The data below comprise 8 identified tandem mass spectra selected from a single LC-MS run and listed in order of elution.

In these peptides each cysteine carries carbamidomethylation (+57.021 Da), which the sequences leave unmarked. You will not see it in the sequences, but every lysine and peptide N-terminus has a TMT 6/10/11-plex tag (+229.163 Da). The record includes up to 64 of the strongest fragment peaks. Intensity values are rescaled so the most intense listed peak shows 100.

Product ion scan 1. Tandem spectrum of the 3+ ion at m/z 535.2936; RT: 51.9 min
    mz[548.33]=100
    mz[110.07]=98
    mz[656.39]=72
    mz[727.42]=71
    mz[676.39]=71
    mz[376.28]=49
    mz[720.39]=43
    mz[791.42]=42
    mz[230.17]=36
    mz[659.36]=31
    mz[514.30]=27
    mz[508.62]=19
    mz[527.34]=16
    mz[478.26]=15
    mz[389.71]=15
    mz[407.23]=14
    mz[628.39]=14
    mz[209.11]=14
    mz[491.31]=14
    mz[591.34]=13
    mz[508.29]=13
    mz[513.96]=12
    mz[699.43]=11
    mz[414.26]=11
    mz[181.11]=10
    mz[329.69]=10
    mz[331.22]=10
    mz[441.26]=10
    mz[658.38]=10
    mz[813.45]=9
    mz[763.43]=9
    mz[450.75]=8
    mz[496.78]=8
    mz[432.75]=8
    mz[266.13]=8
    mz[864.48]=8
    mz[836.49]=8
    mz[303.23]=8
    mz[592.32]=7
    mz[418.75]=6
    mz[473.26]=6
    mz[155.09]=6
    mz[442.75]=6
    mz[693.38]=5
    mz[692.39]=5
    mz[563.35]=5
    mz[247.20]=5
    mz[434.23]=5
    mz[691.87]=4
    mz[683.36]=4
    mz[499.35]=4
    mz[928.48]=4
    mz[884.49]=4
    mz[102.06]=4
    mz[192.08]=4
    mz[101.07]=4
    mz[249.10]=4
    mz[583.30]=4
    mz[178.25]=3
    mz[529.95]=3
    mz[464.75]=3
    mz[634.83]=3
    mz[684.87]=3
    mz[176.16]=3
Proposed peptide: TM[+15.9949]LEAHQGDK
Reliability: firm
Mods: oxidation on M2
Precursor error: +9.2 ppm
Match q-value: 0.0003
Protein match: pPIWI-RE three-gene island domain-containing protein (Dhaf_0646, B8FVS5)
Residues the ladder does not order: none
Marked peaks:
mz,ion
548.33,y3
110.07,imm(H)
656.39,b4-CH4SO
727.42,b5-CH4SO
676.39,y4
376.28,y1
720.39,b4
791.42,b5
230.17,cleaved tag
659.36,y4-NH3
527.34,b3-CH4SO
478.26,b2
407.23,y5++
209.11,internal AH
491.31,y2
591.34,b3
513.96,parent-CH4SO+++
414.26,b2-CH4SO
181.11,internal AH-CO
329.69,y4-H2O++
331.22,b1
658.38,y4-H2O
813.45,y5
763.43,a5
266.13,internal HQ
864.48,b6-CH4SO
303.23,a1
442.75,y6++
692.39,a4
563.35,a3
434.23,y6-NH3++
928.48,b6
884.49,y6
102.06,imm(E)
101.07,imm(Q)
464.75,b6++

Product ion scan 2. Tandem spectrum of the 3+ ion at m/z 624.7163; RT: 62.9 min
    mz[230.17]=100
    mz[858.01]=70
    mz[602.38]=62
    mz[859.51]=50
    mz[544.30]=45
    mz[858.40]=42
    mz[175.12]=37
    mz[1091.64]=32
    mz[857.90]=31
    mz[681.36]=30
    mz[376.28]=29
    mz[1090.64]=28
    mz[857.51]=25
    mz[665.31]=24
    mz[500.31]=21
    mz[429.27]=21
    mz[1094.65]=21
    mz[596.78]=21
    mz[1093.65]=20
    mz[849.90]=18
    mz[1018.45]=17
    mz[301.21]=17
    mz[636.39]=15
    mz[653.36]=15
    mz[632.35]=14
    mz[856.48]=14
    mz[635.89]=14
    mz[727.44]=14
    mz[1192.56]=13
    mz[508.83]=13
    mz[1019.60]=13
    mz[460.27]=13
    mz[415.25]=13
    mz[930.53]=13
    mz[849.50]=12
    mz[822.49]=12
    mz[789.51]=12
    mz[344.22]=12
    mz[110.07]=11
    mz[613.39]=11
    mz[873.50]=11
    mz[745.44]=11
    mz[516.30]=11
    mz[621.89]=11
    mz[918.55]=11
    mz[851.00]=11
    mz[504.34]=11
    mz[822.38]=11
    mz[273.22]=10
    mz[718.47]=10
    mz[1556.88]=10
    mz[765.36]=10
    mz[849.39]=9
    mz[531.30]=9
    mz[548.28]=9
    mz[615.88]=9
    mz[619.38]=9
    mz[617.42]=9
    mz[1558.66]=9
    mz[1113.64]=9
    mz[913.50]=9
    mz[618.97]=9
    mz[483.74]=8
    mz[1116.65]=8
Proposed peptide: AQALNEGKPEK
Reliability: firm
Mods: only the fixed ones
Precursor error: +9.9 ppm
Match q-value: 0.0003
Protein match: Elongation factor Ts (tsf, B8FRG4)
Residues the ladder does not order: P9-E10
Marked peaks:
mz,ion
230.17,cleaved tag
602.38,y3
376.28,y1
500.31,b3
429.27,b2
301.21,b1
636.39,b8++ isotope
856.48,b6
635.89,b8++
727.44,b5
508.83,y5++
613.39,b4
273.22,a1
913.50,b7
Likely interfering peptide: TEATLQK (2+), giving b2 460.27, y2 504.34, b3 531.30, y3 617.42, b4 632.35, y4 718.47, b5 745.44, y5 789.51, b6 873.50, y6 918.55

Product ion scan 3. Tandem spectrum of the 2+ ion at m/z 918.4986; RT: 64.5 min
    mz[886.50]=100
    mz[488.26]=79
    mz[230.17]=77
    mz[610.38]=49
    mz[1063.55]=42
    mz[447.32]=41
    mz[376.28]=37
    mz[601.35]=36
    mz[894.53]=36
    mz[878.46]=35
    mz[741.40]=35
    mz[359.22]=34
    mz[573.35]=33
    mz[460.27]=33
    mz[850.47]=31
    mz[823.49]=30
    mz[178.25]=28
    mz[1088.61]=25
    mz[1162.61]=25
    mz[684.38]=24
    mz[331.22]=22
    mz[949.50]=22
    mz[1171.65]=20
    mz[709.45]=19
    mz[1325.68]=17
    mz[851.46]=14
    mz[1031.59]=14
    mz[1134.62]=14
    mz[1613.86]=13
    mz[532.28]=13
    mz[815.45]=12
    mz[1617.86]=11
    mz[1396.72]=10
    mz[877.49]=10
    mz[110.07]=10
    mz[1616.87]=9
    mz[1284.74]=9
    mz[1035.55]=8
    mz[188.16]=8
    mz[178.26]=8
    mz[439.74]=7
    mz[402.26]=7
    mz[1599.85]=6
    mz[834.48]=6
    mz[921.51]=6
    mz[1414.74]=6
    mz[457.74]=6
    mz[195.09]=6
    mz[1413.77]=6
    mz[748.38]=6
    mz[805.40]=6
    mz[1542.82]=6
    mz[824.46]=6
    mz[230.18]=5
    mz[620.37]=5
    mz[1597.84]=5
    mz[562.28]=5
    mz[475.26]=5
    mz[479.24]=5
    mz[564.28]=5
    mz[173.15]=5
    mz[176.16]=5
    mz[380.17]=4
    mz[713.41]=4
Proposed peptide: EELM[+15.9949]GHANVYAK
Reliability: firm
Mods: oxidation on M4
Precursor error: +9.4 ppm
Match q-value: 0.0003
Protein match: Cupin 2 conserved barrel domain protein (Dhaf_0788, B8FWW6)
Residues the ladder does not order: none
Marked peaks:
mz,ion
886.50,parent-CH4SO++
488.26,b2
230.17,cleaved tag
610.38,y3
1063.55,b8-CH4SO
447.32,y2
376.28,y1
601.35,b3
894.53,y6
878.46,b6-CH4SO
741.40,b5-CH4SO
359.22,b1
573.35,a3
460.27,a2
823.49,y5
1088.61,y8
1162.61,b9-CH4SO
684.38,b4-CH4SO
331.22,a1
949.50,b7-CH4SO
1171.65,y9-CH4SO
709.45,y4
1325.68,b10-CH4SO
1031.59,y7
1396.72,b11-CH4SO
110.07,imm(H)
1284.74,y10-CH4SO
195.09,internal GH
1413.77,y11-CH4SO
748.38,b4
805.40,b5
564.28,b8++
380.17,internal GHAN

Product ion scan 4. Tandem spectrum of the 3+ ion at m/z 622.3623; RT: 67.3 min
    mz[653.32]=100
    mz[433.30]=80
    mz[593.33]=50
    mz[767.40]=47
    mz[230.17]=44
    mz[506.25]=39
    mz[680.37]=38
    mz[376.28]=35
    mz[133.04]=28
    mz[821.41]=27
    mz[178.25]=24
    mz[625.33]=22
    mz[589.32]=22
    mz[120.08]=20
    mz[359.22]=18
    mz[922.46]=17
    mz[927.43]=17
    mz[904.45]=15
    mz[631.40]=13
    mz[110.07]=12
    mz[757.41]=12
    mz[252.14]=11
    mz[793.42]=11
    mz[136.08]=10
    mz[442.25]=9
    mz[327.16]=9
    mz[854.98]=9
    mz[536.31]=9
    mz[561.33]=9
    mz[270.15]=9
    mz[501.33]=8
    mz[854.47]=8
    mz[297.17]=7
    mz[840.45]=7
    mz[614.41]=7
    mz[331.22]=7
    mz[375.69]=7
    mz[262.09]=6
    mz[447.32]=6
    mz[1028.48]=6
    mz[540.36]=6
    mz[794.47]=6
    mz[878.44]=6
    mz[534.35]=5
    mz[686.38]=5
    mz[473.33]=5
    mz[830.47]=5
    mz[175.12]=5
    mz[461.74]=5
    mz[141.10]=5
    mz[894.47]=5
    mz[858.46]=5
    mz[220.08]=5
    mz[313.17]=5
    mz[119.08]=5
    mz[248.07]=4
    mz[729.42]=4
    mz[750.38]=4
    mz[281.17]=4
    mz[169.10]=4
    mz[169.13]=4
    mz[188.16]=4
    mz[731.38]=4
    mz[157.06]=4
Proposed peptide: TAVIERGDYPGTK
Reliability: good
Mods: only the fixed ones
Precursor error: +10.2 ppm
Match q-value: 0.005
Protein match: Electron-transferring-flavoprotein dehydrogenase (Dhaf_2774, B8FX79)
Residues the ladder does not order: A2-V3, E5-D8, G11-T12
Marked peaks:
mz,ion
230.17,cleaved tag
376.28,y1
631.40,y4
136.08,imm(Y)
536.31,b8++
501.33,b3
614.41,b4
331.22,b1
794.47,y5
534.35,y3
473.33,a3

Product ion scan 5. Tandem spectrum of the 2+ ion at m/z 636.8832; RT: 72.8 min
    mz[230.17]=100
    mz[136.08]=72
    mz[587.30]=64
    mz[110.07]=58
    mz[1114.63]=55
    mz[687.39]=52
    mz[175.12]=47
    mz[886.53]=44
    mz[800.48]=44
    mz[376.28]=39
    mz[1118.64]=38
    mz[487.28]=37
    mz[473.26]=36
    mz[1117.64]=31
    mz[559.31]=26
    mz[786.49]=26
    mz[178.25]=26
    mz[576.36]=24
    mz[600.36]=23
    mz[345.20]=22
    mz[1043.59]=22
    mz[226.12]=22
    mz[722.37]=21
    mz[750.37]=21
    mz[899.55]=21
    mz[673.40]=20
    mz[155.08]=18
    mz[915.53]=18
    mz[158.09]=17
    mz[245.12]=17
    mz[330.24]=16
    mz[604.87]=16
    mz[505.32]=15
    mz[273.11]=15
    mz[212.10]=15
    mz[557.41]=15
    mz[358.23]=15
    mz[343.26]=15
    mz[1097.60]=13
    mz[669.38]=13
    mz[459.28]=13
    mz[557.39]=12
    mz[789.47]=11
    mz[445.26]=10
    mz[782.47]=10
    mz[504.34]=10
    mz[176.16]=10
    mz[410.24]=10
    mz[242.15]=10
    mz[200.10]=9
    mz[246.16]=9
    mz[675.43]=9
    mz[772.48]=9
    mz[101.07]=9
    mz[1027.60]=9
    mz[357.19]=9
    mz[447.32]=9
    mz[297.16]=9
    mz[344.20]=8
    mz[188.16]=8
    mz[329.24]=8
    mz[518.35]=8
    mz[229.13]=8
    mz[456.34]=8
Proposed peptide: QEISLVQAR
Reliability: firm
Mods: only the fixed ones
Precursor error: +9.3 ppm
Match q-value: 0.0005
Protein match: Endonuclease MutS2 (mutS2, B8G0M9)
Residues the ladder does not order: none
Marked peaks:
mz,ion
230.17,cleaved tag
687.39,b4
175.12,y1
800.48,b5
487.28,b2
786.49,y7
600.36,b3
899.55,b6
673.40,y6
915.53,y8
158.09,y1-NH3
330.24,a1
358.23,b1
669.38,b4-H2O
459.28,a2
782.47,b5-H2O
246.16,y2
772.48,a5
101.07,imm(Q)
1027.60,b7
357.19,y3-NH3
229.13,y2-NH3

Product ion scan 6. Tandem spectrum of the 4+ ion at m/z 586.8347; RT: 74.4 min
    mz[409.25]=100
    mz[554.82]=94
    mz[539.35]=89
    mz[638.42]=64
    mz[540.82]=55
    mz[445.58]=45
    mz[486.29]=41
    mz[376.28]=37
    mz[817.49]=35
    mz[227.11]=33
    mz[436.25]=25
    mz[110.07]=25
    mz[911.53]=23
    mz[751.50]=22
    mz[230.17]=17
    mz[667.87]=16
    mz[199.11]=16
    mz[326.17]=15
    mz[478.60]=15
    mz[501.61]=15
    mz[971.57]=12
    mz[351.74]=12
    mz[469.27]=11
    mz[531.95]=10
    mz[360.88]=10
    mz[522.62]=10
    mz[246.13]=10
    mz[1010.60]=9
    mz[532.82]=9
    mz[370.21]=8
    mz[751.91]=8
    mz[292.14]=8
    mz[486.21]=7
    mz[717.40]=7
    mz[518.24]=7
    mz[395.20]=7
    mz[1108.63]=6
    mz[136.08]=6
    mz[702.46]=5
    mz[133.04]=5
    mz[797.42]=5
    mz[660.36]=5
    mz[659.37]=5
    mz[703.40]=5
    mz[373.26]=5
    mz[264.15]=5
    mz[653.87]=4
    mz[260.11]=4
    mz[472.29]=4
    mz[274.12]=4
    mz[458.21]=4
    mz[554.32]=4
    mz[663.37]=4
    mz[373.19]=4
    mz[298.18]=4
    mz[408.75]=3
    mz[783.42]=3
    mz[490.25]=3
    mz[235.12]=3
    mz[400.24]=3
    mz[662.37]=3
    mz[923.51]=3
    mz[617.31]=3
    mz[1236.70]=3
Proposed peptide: KDDPGHPEVCIVYK
Reliability: firm
Mods: only the fixed ones
Precursor error: +9.9 ppm
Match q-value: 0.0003
Protein match: Tryptophan--tRNA ligase (Dhaf_3426, B8FPL2)
Residues the ladder does not order: K1-D2, P4-G5, P7-E8
Marked peaks:
mz,ion
409.25,b3++
554.82,b6++
539.35,y2
638.42,y3
445.58,b8+++
486.29,b5++
376.28,y1
817.49,b3
227.11,internal PE
110.07,imm(H)
911.53,y5
751.50,y4
230.17,cleaved tag
667.87,b8++
199.11,internal PE-CO
326.17,internal PEV
478.60,b9+++
971.57,b5
351.74,b2++
531.95,b10+++
246.13,internal CI-CO
1010.60,y6
370.21,b6+++
292.14,internal PGH
486.21,internal PEVC
717.40,b9++
518.24,internal PGHPE
1108.63,b6
136.08,imm(Y)
702.46,b2
133.04,imm(C(cam))
797.42,b10++
260.11,internal VC
274.12,internal CI
373.19,internal VCI
235.12,internal HP
400.24,b3-H2O++
617.31,internal PGHPEV
1236.70,y8

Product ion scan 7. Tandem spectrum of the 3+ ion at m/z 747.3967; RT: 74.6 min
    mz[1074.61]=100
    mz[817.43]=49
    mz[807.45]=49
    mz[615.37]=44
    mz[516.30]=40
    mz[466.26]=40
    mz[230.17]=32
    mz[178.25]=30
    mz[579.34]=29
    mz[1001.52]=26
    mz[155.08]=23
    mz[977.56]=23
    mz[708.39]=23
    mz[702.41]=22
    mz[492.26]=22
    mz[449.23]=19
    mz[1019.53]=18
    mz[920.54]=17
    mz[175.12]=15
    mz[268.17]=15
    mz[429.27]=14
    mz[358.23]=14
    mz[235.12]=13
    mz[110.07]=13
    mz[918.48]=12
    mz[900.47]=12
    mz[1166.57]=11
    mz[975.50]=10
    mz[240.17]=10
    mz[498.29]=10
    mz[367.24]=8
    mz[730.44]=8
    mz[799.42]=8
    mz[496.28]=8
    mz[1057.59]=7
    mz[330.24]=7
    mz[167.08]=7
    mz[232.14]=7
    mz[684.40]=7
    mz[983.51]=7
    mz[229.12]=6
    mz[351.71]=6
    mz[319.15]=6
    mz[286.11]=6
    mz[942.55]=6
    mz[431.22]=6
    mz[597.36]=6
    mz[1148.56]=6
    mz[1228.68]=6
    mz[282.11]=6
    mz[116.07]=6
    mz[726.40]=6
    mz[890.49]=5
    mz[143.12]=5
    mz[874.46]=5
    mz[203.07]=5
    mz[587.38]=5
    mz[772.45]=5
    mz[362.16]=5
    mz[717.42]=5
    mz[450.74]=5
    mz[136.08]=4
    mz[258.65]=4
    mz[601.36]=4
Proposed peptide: QASVSDTTM[+15.9949]PGIVELPHGR
Reliability: firm
Mods: oxidation on M9
Precursor error: +9.5 ppm
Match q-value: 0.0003
Protein match: Molybdopterin oxidoreductase (Dhaf_4690, B8FXT6)
Residues the ladder does not order: P16-H17
Marked peaks:
mz,ion
1074.61,y10
817.43,b6
807.45,y7
615.37,b4
516.30,b3
466.26,y4
230.17,cleaved tag
579.34,y5
1001.52,b8-H2O
155.08,internal PG
977.56,y9
708.39,y6
702.41,b5
449.23,y4-NH3
1019.53,b8
920.54,y8
175.12,y1
268.17,internal PGI
429.27,b2
358.23,b1
235.12,internal PH
110.07,imm(H)
918.48,b7
900.47,b7-H2O
1166.57,b9
498.29,b3-H2O
367.24,internal PGIV
799.42,b6-H2O
496.28,internal PGIVE
1057.59,y10-NH3
330.24,a1
232.14,y2
684.40,b5-H2O
229.12,internal VE
597.36,b4-H2O
1148.56,b9-H2O
890.49,a7
203.07,internal SD
587.38,a4

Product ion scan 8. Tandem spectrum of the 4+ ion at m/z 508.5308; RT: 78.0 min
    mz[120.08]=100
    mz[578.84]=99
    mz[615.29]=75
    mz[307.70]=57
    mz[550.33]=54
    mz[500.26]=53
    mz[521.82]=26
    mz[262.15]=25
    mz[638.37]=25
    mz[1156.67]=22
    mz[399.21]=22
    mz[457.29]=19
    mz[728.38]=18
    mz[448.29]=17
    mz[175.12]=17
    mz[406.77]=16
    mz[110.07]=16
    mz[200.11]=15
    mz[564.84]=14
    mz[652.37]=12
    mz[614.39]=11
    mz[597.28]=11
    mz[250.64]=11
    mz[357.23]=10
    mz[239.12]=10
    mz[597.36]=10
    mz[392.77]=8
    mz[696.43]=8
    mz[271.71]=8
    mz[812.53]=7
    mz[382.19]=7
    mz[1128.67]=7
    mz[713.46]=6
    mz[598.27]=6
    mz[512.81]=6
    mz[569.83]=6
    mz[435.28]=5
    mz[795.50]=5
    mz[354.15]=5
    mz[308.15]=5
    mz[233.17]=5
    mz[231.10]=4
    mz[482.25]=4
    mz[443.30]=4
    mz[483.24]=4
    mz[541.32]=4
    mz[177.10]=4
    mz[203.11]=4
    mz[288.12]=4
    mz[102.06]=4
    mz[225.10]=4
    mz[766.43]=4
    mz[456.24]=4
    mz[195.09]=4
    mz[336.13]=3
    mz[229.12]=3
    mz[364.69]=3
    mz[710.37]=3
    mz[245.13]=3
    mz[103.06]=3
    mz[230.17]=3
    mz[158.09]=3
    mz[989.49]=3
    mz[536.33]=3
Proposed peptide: RLDVVTEGGFIDTHSR
Reliability: firm
Mods: only the fixed ones
Precursor error: +9.5 ppm
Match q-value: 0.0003
Protein match: Uncharacterized protein (Dhaf_2900, B8FYK0)
Residues the ladder does not order: R1-D3
Marked peaks:
mz,ion
120.08,imm(F)
578.84,b9++
615.29,y5
307.70,b3++
550.33,b8++
500.26,y4
521.82,b7++
262.15,y2
1156.67,b9
399.21,y3
457.29,b6++
728.38,y6
448.29,b6-H2O++
175.12,y1
406.77,b5++
110.07,imm(H)
200.11,y3++
652.37,b10++
614.39,b3
597.28,y5-H2O
250.64,y4++
357.23,b4++
239.12,internal TH
597.36,b3-NH3
696.43,b4-NH3
812.53,b5
382.19,y3-NH3
1128.67,a9
713.46,b4
598.27,y5-NH3
512.81,b7-H2O++
569.83,b9-H2O++
795.50,b5-NH3
354.15,internal DTH
308.15,y5++
231.10,internal TE
482.25,y4-H2O
483.24,y4-NH3
541.32,b8-H2O++
203.11,internal TE-CO
288.12,internal TEG
102.06,imm(E)
225.10,internal HS
766.43,b12++
336.13,internal DTH-H2O
229.12,internal LD
364.69,y6++
710.37,y6-H2O
245.13,y2-NH3
230.17,cleaved tag
158.09,y1-NH3
989.49,y9

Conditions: The sample is from Desulfitobacterium hafniense DCB-2. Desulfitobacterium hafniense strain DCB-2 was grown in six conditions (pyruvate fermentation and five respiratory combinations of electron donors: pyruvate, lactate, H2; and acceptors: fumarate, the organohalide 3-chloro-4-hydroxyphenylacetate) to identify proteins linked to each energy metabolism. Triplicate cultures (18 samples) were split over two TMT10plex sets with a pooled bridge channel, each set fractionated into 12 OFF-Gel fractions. Cell pellets sonicated, SDS-solubilised, FASP digestion with Lys-C/trypsin, TMT10plex labelling, pooled, OFF-Gel fractionation into 12 fractions; nano RP C18 LC on Orbitrap Fusion Lumos, top-speed DDA with HCD. Conditions of this sample: strain: DCB-2; material: cells; extract: OFF-Gel peptide fraction; fraction: 05. Cleaved with trypsin. Which instrument and fragmentation? Orbitrap Fusion Lumos and HCD.